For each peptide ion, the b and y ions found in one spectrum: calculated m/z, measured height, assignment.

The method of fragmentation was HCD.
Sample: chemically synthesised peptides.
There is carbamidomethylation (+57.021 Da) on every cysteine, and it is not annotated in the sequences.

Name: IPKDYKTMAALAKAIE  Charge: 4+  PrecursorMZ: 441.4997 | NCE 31
148.060; 589 y1
211.144; 110 b2
261.145; 90 y2
322.703; 120 y6++
339.239; 60 b3
454.266; 180 b4
460.277; 310 y4
489.260; 80 b8++
501.618; 100 b14+++
524.778; 270 b9++
531.314; 999 y5
560.297; 490 b10++
616.839; 90 b11++
617.329; 110 b5
644.398; 200 y6
652.358; 110 b12++
716.405; 70 b13++
745.424; 80 b6
751.924; 170 b14++
1119.587; 70 b10

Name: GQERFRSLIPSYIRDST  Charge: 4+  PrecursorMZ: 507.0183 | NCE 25
120.066; 60 y1
296.158; 40 y5++
377.690; 60 y6++
395.556; 20 b10+++
424.567; 30 b11+++
469.733; 150 y8++
478.226; 230 y4
487.762; 170 b8++
544.304; 999 b9++
568.650; 40 b14+++
591.310; 340 y5
606.992; 40 b15+++
636.003; 180 b16+++
636.346; 659 b11++
704.383; 30 y12++
717.878; 240 b12++
754.373; 160 y6
841.405; 70 y7
938.458; 20 y8

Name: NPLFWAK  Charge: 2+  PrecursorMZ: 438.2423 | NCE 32
147.113; 340 y1
212.103; 80 b2
218.150; 460 y2
325.187; 80 b3
381.221; 370 y6++
404.229; 420 y3
551.298; 999 y4
664.382; 340 y5
761.434; 90 y6

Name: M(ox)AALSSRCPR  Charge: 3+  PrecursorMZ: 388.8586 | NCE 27
175.119; 80 y1
219.080; 80 b2
272.172; 160 y2
290.117; 20 b3
294.655; 20 y4++
338.171; 170 y5++
381.687; 669 y6++
432.202; 60 y3
438.229; 490 y7++
473.748; 999 y8++
509.267; 619 y9++